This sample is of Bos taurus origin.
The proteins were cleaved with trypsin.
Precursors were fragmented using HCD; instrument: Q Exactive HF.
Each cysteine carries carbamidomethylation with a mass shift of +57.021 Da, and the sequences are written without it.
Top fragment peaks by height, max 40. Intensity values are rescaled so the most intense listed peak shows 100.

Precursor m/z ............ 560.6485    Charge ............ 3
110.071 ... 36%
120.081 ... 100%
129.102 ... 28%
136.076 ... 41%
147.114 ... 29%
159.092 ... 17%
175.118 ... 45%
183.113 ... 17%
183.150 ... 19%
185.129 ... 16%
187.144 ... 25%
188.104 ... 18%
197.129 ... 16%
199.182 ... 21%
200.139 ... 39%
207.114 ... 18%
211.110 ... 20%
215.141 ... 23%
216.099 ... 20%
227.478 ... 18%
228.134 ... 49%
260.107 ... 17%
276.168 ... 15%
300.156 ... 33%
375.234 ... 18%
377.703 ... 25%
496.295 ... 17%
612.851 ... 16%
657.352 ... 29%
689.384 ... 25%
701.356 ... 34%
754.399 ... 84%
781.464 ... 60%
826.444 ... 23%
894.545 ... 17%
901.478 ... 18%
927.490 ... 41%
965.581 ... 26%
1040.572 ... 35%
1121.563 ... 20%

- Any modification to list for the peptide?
  None.

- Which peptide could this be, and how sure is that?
  INLDALITHSLNLDK
Match probability: 0.99

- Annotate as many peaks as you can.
  147.114 -> y1, 689.384 -> y6, 826.444 -> y7, 927.490 -> y8, 1040.572 -> y9, 612.851 -> y11++, 228.134 -> b2, 129.102 -> y1-H2O, 211.110 -> b2-NH3, 200.139 -> a2, 300.156 -> internal-LDA, 110.071 -> immonium H

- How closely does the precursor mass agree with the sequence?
  Theoretical m/z = 560.6491, thus error = -1.0 ppm.

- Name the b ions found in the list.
  b2.

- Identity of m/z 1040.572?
  The m/z 1040.572 peak is y9, meaning the last 9 residues (ITHSLNLDK), charge 1+.